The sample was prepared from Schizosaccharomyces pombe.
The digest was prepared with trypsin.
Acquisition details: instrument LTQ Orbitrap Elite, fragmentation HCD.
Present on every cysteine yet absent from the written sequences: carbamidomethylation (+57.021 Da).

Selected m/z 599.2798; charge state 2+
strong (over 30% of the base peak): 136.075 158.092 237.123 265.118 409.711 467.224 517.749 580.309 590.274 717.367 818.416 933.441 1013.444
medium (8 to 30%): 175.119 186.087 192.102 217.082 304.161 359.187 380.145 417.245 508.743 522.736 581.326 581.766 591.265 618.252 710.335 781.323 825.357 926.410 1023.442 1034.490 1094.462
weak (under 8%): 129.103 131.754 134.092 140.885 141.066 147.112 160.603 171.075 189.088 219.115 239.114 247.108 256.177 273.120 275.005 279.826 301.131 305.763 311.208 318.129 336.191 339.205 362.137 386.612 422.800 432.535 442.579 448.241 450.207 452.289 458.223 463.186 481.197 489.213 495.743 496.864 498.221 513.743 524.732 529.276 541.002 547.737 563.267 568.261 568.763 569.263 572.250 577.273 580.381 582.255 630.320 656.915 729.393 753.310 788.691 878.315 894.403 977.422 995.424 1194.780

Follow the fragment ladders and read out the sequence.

A neutral mass of 1196.545 Da follows from the precursor at m/z 599.2798 with charge 2+.

y series (read from the C-terminus; start 19.018, water plus a proton):
y1 175.119: +156.101 = R
y2 304.161: +129.042 = E
y3 417.245: +113.084 = L/I
y4 580.309: +163.064 = Y
y5 717.367: +137.058 = H
y6 818.416: +101.049 = T
y7 933.441: +115.025 = D
y8 1034.490: +101.049 = T
Subtract the last y ion from the whole peptide (MH+): 163.06 = Y

Start at 1.007 (a proton) and follow the b series from the N-terminus:
b2 265.118: +264.111 = possibly T + Y (order not shown)
b3 380.145: +115.027 = D
b4 481.197: +101.052 = T
b5 618.252: +137.055 = H
b6 781.323: +163.071 = Y
b7 894.403: +113.080 = L/I
b8 1023.442: +129.039 = E
MH+ less water exceeds the last b ion by 156.10, corresponding to R

Peptide match YTDTHYLER; calc. mass 1196.546 Da. The steps do not tell L from I, so the letters chosen there are not shown by the ladders.

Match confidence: 99%
Ions assigned: y1 175.12, y2 304.16, y3 417.25, y4 580.31, y5 717.37, y5²⁺ 359.19, y6 818.42, y6²⁺ 409.71, y7 933.44, y7²⁺ 467.22, y8 1034.49, y8²⁺ 517.75, b2 265.12, b3 380.15, b4 481.20, b5 618.25, b6 781.32, b7 894.40, b8 1023.44, y1-NH3 158.09, y7-H2O²⁺ 458.22, y8-H2O²⁺ 508.74, b2-H2O 247.11, b3-H2O 362.14, b4-H2O 463.19, a2 237.12, p-H2O²⁺ 590.27, int(TD-CO) 189.09, int(TD) 217.08, int(TH) 239.11, int(HY) 301.13, int(TDT) 318.13, Y immonium 136.08
Probably co-isolated: NASTDFDATEK (2+, m/z 599.77): y1 147.11, b2 186.09, b3 273.12, y4 448.24, y5 563.27, y6 710.34, y7 825.36, y8 926.41, y9 1013.44